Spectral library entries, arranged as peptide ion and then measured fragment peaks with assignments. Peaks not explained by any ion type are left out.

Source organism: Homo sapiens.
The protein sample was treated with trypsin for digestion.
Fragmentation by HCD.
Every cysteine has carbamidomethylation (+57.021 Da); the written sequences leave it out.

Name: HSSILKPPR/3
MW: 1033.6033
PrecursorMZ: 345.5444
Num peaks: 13
110.073 55 imm H
175.121 81 y1
207.089 6 b2-H2O
225.100 41 b2
272.174 39 y2
294.125 15 b3-H2O
312.135 9 b3
351.217 8 y3-H2O
369.228 100 y3
397.222 7 a4
407.206 24 b4-H2O
425.217 28 b4
497.327 12 y4
Reliability: very high, 99%

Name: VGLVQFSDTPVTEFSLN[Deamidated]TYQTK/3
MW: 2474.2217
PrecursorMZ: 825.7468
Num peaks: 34
102.055 16 imm E
120.081 81 imm F
129.102 16 a2
136.076 30 imm Y
147.113 13 y1
169.133 22 internal-PV-CO
173.128 17 internal-VT-CO
183.113 15 internal-VT-H2O
197.129 16 internal-PV
200.139 70 internal-VQ-CO
201.123 18 internal-VT
203.102 17 internal-TE-CO
228.134 52 internal-VQ
230.113 23 internal-QT
231.096 28 internal-TE
248.161 31 y2
270.181 52 b3
280.165 35 internal-TPV-H2O
292.129 17 internal-YQ
298.176 13 internal-TPV
341.254 16 a4
358.209 16 y3-H2O
359.192 19 y3-NH3
369.250 15 b4
376.220 18 y3
497.308 14 b5
539.282 30 y4
640.330 52 y5
755.356 100 y6
868.441 35 y7
929.472 27 b9-H2O
947.483 39 b9
955.473 44 y8
1102.544 23 y9
Reliability: very high, 99%